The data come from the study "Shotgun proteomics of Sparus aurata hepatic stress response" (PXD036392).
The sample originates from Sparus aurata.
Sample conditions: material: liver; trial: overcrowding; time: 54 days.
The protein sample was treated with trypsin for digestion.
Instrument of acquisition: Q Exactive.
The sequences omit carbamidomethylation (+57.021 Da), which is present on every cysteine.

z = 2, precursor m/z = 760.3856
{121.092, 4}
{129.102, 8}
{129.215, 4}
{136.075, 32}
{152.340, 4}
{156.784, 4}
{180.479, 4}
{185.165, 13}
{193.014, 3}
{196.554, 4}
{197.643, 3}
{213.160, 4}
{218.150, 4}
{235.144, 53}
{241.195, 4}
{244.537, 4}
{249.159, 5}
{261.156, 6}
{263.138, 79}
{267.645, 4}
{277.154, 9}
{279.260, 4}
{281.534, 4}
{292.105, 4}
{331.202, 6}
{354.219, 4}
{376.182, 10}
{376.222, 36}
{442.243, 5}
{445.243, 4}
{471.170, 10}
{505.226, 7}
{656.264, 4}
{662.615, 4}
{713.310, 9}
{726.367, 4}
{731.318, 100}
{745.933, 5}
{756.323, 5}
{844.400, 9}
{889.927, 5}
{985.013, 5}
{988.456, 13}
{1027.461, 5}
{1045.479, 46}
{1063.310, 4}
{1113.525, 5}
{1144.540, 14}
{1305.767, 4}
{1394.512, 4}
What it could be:
1. VYLVGGSIPEEDGGK 99%
Modified residues: none
Calculated monoisotopic mass: 1518.7566 Da
Error: +0.0 ppm
Explained intensity: 79%
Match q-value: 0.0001
Source protein: omega-amidase (NIT2, A0A671VY50)
Position in protein: 85-99
Organism: Sparus aurata
Measured neutral mass: 1518.757 Da
Annotation:
mz,ion
129.102,y1-H2O
136.075,Y immonium
185.165,LV-CO internal
213.160,LV internal
235.144,a2
249.159,YL-CO internal
261.156,y3
263.138,b2
277.154,YL internal
376.182,y4
376.222,b3
471.170,PEED internal
505.226,y5
713.310,y7-H2O
731.318,y7
844.400,y8
988.456,y10
1027.461,y11-H2O
1045.479,y11
1144.540,y12